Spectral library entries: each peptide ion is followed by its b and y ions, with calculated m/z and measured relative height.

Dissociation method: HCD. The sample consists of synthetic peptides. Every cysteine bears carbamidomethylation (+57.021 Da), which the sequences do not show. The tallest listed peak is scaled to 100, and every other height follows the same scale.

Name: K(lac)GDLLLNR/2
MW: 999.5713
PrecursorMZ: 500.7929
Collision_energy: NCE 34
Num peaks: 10
175.119 39 y1
258.145 18 b2
289.162 16 y2
373.172 55 b3
402.246 35 y3
486.256 8 b4
515.330 44 y4
628.414 45 y5
743.441 38 y6
800.462 100 y7

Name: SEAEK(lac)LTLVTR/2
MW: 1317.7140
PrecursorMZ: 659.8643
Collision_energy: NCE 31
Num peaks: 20
175.119 32 y1
217.082 93 b2
276.167 38 y2
288.119 39 b3
295.187 1 y5++
375.235 30 y3
417.162 18 b4
451.787 4 y7++
488.319 30 y4
522.285 1 b9++
551.827 3 y9++
589.367 93 y5
617.278 8 b5
702.451 100 y6
730.362 4 b6
831.409 1 b7
902.567 47 y7
944.494 1 b8
1031.609 32 y8
1102.647 39 y9

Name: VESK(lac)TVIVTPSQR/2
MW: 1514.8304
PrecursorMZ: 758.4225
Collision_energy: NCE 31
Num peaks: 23
175.119 13 y1
229.118 33 b2
303.178 3 y2
316.150 9 b3
390.210 4 y3
450.269 1 y8++
487.262 62 y4
515.295 1 b9++
516.266 4 b4
588.310 73 y5
600.851 2 y10++
617.314 12 b5
687.378 75 y6
716.383 7 b6
800.462 100 y7
829.467 2 b7
899.531 55 y8
928.535 1 b8
1000.579 72 y9
1029.583 1 b9
1200.695 5 y10
1287.727 16 y11
1416.769 1 y12

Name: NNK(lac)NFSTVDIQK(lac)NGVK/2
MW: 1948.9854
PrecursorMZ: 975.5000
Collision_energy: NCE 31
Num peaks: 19
147.113 22 y1
229.093 1 b2
246.181 6 y2
303.203 6 y3
417.246 45 y4
429.209 100 b3
543.252 15 b4
617.362 31 y5
690.321 37 b5
704.378 4 y12++
745.420 14 y6
858.504 25 y7
918.479 27 y15++
973.531 56 y8
1072.600 12 y9
1173.647 33 y10
1260.679 50 y11
1407.748 13 y12
1521.791 4 y13

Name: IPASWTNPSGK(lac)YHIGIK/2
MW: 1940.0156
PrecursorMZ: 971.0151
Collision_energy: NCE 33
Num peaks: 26
147.113 11 y1
211.144 19 b2
260.197 4 y2
282.181 13 b3
317.218 19 y3
369.213 13 b4
430.302 14 y4
567.361 24 y5
586.327 10 y10++
643.349 6 y11++
656.340 4 b6
730.425 13 y6
756.367 5 b13++
770.383 14 b7
841.420 6 b15++
914.473 16 y16++
954.468 6 b9
987.562 13 y8
1074.594 13 y9
1171.647 100 y10
1285.690 26 y11
1386.738 37 y12
1511.728 6 b13
1572.817 9 y13
1659.849 12 y14
1730.886 8 y15

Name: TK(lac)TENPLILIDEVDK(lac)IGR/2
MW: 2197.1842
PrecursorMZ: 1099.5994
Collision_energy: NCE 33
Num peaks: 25
175.119 8 y1
232.140 14 y2
302.171 50 b2
345.224 6 y3
403.219 25 b3
532.261 10 b4
545.341 27 y4
646.304 9 b5
660.367 7 y5
743.357 4 b6
759.436 9 y6
776.951 1 y13++
856.441 7 b7
888.479 26 y7
969.525 5 b8
1003.505 37 y8
1082.609 2 b9
1116.589 42 y9
1229.674 100 y10
1342.758 34 y11
1455.842 9 y12
1552.895 74 y13
1666.937 12 y14
1795.980 6 y15
1897.028 9 y16

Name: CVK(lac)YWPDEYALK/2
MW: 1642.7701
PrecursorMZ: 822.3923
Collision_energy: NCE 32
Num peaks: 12
147.113 44 y1
260.197 12 y2
331.234 14 y3
494.297 25 y4
511.253 57 y8++
592.785 16 y9++
623.286 31 b4
623.340 37 y5
835.420 100 y7
1021.499 70 y8
1184.562 61 y9
1384.678 36 y10

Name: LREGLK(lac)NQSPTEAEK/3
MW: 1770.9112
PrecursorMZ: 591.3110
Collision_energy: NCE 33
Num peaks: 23
147.113 44 y1
270.192 6 b2
276.155 8 y2
337.671 16 y6++
347.193 16 y3
385.232 9 b6++
399.235 3 b3
442.253 12 b7++
445.217 3 y8++
456.257 12 b4
476.235 11 y4
506.283 10 b8++
549.799 5 b9++
569.341 38 b5
577.283 14 y5
674.336 100 y6
761.368 50 y7
769.457 50 b6
813.410 3 b14++
883.500 23 b7
1003.469 15 y9
1011.558 5 b8
1098.590 4 b9

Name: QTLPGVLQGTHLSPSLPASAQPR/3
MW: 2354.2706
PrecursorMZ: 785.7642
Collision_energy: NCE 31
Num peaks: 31
175.119 5 y1
230.114 16 b2
236.137 2 y4++
272.172 100 y2
315.172 1 y6++
343.198 4 b3
363.698 2 y7++
420.240 2 y8++
512.283 3 y10++
558.299 10 y5
629.337 1 y6
666.867 1 b13++
680.870 2 y13++
726.389 22 y7
823.934 1 y16++
839.473 1 y8
880.476 7 y17++
894.504 1 b9
926.505 1 y9
930.010 3 y18++
958.521 7 y19++
1007.047 21 y20++
1023.558 10 y10
1063.589 6 y21++
1110.590 12 y11
1114.113 1 y22++
1223.674 4 y12
1360.733 4 y13
1461.781 1 y14
1516.812 1 b15
1518.802 1 y15

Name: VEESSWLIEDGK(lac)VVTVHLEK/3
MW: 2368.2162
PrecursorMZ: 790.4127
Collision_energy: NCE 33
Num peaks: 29
147.113 15 y1
229.118 100 b2
276.155 14 y2
358.161 23 b3
389.239 24 y3
413.245 4 y7++
445.193 5 b4
526.298 68 y4
591.348 3 y10++
625.367 20 y5
648.862 3 y11++
713.383 7 y12++
718.304 6 b6
726.414 69 y6
769.925 12 y13++
825.483 75 y7
826.467 37 y14++
831.388 7 b7
919.507 7 y15++
924.551 65 y8
944.472 3 b8
963.023 4 y16++
1124.667 8 y9
1135.581 3 y19++
1181.689 41 y10
1296.716 38 y11
1425.758 63 y12
1538.842 36 y13
1651.927 12 y14

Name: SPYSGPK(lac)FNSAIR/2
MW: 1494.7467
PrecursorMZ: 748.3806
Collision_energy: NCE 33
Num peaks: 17
175.119 100 y1
185.092 89 b2
288.203 7 y2
348.155 47 b3
359.240 9 y3
395.193 14 b7++
435.187 18 b4
446.272 15 y4
502.780 42 y8++
560.315 28 y5
589.262 11 b6
661.325 24 b12++
707.383 42 y6
907.500 10 y7
1004.552 66 y8
1061.574 80 y9
1148.606 93 y10